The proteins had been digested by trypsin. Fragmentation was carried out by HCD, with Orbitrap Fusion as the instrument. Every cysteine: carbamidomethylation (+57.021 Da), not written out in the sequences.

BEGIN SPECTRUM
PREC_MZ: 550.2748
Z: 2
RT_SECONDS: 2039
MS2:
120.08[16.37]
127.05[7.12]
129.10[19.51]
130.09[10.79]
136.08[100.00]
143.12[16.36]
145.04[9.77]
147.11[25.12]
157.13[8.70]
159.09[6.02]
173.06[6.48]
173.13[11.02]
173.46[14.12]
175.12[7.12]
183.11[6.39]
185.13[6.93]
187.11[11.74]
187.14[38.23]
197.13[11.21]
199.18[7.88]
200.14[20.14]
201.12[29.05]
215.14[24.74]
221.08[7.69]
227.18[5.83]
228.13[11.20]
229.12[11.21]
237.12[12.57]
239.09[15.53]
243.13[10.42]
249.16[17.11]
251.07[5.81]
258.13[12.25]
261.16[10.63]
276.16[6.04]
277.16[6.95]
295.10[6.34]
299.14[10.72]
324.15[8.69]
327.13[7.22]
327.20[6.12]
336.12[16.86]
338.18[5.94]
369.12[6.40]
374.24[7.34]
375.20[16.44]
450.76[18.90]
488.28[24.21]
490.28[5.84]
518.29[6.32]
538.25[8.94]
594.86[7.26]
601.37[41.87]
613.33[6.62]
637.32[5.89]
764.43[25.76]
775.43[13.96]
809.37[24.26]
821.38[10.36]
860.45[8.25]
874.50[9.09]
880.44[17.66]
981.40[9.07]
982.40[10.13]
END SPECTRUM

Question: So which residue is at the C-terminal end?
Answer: K, lysine.

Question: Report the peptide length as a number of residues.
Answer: 10 residues in total.

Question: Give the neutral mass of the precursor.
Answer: 1098.535 Da = 2 × (m/z − 1.00728).

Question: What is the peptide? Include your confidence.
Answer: GDYYLLNGGK
How sure: 0.99

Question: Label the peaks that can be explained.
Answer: 129.10 [y1-H2O], 130.09 [y1-NH3], 136.08 [immonium Y], 147.11 [y1], 173.06 [b2], 187.11 [y2-NH3], 261.16 [y3], 336.12 [b3], 375.20 [y4], 488.28 [y5], 601.37 [y6], 764.43 [y7], 821.38 [b7-H2O]

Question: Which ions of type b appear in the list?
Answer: b2 and b3.

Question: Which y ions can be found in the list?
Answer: y1, y3, y4, y5, y6 and y7.